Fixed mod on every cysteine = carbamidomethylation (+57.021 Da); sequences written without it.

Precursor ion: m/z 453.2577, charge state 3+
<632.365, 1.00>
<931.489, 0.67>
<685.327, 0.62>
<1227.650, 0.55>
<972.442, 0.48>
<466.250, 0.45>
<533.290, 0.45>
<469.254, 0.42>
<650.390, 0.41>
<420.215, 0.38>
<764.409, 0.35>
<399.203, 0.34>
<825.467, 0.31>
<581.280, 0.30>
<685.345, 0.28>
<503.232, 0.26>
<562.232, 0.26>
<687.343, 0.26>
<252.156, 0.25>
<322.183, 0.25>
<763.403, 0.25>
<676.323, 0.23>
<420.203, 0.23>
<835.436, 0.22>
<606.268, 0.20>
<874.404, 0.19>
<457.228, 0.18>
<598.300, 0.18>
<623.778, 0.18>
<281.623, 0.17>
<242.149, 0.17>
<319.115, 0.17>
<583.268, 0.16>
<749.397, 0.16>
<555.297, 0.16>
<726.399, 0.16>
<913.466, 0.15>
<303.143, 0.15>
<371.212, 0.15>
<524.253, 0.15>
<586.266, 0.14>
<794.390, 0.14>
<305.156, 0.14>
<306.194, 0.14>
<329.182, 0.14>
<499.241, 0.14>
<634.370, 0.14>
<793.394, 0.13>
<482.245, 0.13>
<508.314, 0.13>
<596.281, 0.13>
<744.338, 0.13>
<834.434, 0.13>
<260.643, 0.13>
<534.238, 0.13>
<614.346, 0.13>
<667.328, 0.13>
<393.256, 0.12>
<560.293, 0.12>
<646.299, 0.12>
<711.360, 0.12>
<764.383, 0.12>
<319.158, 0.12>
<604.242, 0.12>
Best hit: LQGKPAMVITDGK (0.99)
Formula: C59H104N16O18S
Monoisotopic mass: 1356.7435 Da
Matched intensity: 34%
Cleavages seen: 8 of 12
From protein: TonB-linked outer membrane protein, SusC/RagA family (SAMN05444388_103166, A0A1M5KPX7)
Protein positions: 501-513
Observed mass: 1356.751 Da
Order taken from the database: L1-Q2, G3-K4, D11-K13
Assigned peaks:
ion	m/z
y3	319.16
y4	420.20
y5	533.29
y6	632.37
y7	763.40
y8	834.43
y9	931.49
y9²⁺	466.25
b2	242.15
b7	726.40
b8	825.47
y6-H2O	614.35
y9-H2O	913.47
y12-NH3	1227.65
internal PAMV	399.20

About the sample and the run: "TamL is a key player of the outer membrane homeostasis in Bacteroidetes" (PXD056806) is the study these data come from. Sample source (organism): Flavobacterium johnsoniae. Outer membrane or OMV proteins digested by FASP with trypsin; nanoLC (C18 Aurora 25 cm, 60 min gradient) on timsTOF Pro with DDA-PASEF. Enzyme used for proteolysis: trypsin. Measured on timsTOF Pro.